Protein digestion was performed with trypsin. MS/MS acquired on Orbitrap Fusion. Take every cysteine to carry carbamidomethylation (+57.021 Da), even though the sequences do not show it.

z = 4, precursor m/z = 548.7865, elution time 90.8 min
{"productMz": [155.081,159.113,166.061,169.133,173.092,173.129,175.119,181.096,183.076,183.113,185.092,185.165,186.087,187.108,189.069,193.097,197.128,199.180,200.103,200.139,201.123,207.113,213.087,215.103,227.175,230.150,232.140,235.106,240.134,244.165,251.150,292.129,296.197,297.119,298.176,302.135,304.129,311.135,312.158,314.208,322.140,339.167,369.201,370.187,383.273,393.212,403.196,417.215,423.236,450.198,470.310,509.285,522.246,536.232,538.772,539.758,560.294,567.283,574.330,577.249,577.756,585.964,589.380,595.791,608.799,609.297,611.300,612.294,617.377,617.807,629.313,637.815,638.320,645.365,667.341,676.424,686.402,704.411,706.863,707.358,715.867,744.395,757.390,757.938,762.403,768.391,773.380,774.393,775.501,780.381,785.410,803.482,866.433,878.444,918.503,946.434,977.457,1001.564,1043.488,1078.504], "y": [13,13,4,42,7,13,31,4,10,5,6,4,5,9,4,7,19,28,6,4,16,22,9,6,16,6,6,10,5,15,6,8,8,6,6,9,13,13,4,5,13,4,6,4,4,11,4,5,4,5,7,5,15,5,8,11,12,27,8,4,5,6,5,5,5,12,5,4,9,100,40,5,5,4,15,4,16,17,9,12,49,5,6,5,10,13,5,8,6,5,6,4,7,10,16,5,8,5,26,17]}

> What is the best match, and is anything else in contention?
{"ILSFSVDPVTGYQPYHGRR": "very high"}

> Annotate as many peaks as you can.
617.807: y10²⁺
715.867: y12²⁺
175.119: y1
199.180: a2
567.283: y9²⁺
227.175: b2
667.341: y11²⁺
768.391: y6-NH3
322.140: int(SFS)
304.129: int(SFS-H2O)
707.358: y12-NH3²⁺
609.297: y10-NH3²⁺
393.212: y6²⁺
762.403: b7
302.135: int(SVD)
706.863: y12-H2O²⁺
538.772: y8²⁺
296.197: b3-H2O
866.433: y15²⁺
298.176: int(PVT)
785.410: y6
773.380: y13²⁺
450.198: int(TGYQ)
608.799: y10-H2O²⁺
744.395: b7-H2O
314.208: b3
312.158: int(VDP)